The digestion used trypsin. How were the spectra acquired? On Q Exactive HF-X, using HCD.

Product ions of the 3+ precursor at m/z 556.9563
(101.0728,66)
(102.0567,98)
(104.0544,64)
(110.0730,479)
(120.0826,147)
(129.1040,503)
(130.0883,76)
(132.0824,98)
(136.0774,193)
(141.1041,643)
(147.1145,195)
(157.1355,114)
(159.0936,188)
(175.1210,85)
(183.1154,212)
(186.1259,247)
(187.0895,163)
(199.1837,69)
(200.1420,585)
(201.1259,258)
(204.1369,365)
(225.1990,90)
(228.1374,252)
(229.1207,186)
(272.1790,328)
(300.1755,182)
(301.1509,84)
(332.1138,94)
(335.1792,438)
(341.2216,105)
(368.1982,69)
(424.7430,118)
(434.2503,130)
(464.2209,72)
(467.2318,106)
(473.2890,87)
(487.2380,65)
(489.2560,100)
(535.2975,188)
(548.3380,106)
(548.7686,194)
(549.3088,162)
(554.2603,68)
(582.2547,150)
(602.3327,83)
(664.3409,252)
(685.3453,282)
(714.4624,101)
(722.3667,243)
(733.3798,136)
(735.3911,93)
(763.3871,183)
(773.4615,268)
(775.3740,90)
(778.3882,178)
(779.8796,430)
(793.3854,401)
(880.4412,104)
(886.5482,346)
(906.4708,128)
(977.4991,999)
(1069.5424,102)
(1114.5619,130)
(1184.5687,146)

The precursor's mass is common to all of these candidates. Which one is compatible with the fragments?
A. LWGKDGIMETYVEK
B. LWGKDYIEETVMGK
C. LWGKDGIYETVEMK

B; LWGKDYIEETVMGK. Counting the matched b and y ions gives 6 for A, 14 for B and 6 for C.

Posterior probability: 0.99
Peaks accounted for: 129.1040 (y1-H2O); 335.1792 (y3); 793.3854 (y7); 204.1369 (y2); 272.1790 (a2); 685.3453 (y12^2+); 664.3409 (y6); 186.1259 (y2-H2O); 147.1145 (y1); 136.0774 (imm(Y)); 159.0936 (imm(W)); 535.2975 (y5); 763.3871 (b6); 300.1755 (b2); 778.3882 (y13^2+); 1184.5687 (y10); 434.2503 (y4); 906.4708 (y8); 1069.5424 (y9); 102.0567 (imm(E)); 735.3911 (a6); 775.3740 (y7-H2O); 130.0883 (y1-NH3); 464.2209 (int(GKDY)); 487.2380 (int(WGKD)); 104.0544 (imm(M))
Probable second peptide in the scan: LDDTIHPFMEALNR/3 at m/z 557.95, with 175.1210 (y1); 229.1207 (b2); 473.2890 (y4); 602.3327 (y5); 733.3798 (y6); 880.4412 (y7); 977.4991 (y8); 1114.5619 (y9)